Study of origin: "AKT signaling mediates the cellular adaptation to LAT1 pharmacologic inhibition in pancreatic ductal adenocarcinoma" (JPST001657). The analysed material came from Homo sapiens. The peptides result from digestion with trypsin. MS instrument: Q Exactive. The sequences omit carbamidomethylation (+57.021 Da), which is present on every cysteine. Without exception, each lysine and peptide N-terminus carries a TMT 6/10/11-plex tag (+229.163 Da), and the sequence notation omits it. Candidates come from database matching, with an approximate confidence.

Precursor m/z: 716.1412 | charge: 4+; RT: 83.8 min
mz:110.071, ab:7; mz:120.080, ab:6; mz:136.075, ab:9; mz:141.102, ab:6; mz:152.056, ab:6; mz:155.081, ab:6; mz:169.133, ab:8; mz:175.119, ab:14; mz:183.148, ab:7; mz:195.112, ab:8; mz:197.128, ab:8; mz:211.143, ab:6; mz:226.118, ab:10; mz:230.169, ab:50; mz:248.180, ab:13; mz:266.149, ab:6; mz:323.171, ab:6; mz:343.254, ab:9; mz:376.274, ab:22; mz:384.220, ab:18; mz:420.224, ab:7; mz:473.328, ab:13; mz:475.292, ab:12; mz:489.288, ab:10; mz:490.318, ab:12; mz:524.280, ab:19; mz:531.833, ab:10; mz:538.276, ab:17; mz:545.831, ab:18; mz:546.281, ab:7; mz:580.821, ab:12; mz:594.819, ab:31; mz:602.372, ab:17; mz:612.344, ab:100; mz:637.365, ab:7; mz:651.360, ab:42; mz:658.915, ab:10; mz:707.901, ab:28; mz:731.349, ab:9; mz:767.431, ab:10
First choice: SRQPS[Phospho]PLLLLPPPAGLTSDPGPSVR
Posterior probability: 0.85
Alternatives: S[Phospho]RQPSPLLLLPPPAGLTSDPGPSVR, 0.05
Precursor error: -2.0 ppm; Matched intensity: 68%; Cleavages seen: 6 of 24; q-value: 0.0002; Source protein: Protein capicua homolog (CIC, Q96RK0); Taxon: Homo sapiens
Peak annotations for the leading candidate: 155.081 = internal-PG, 175.119 = y1, 183.148 = internal-PL-CO, 195.112 = internal-PP, 211.143 = internal-PL, 226.118 = internal-QP, 230.169 = whole tag, 266.149 = internal-PPA, 323.171 = internal-PPAG, 384.220 = b5-H3PO4^2+, 420.224 = internal-PPPAG, 489.288 = b7-H3PO4^2+, 538.276 = b7^2+, 545.831 = b8-H3PO4^2+, 594.819 = b8^2+, 602.372 = b9-H3PO4^2+, 612.344 = y6, 651.360 = b9^2+, 658.915 = b10-H3PO4^2+, 707.901 = b10^2+, 767.431 = b5-H3PO4